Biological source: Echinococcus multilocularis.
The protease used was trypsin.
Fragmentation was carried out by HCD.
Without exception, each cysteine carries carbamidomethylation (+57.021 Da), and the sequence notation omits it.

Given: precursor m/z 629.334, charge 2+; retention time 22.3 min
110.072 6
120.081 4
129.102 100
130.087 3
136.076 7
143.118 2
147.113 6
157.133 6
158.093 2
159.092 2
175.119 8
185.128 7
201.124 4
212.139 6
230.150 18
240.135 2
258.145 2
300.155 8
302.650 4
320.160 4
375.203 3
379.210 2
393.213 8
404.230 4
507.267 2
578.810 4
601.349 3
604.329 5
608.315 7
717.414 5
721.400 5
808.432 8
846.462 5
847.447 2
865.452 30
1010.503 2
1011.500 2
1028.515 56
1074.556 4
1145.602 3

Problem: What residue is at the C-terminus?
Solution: Arginine [R].

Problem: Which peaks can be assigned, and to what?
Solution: 175.12 y1; 379.21 y3; 507.27 y4; 608.32 y5; 721.40 y6; 808.43 y7; 865.45 y8; 1028.52 y9; 578.81 y10^2+; 230.15 b2; 393.21 b3; 158.09 y1-NH3; 847.45 y8-H2O; 1010.50 y9-H2O; 212.14 b2-H2O; 375.20 b3-H2O; 201.12 int(SL); 240.14 int(GSL-H2O); 258.15 int(GSL); 120.08 Imm-F; 136.08 Imm-Y; 1011.50 y9-H2O M+1

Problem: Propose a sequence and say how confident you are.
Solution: TKYGSLTQGFR, confident

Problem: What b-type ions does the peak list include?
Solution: b2 and b3.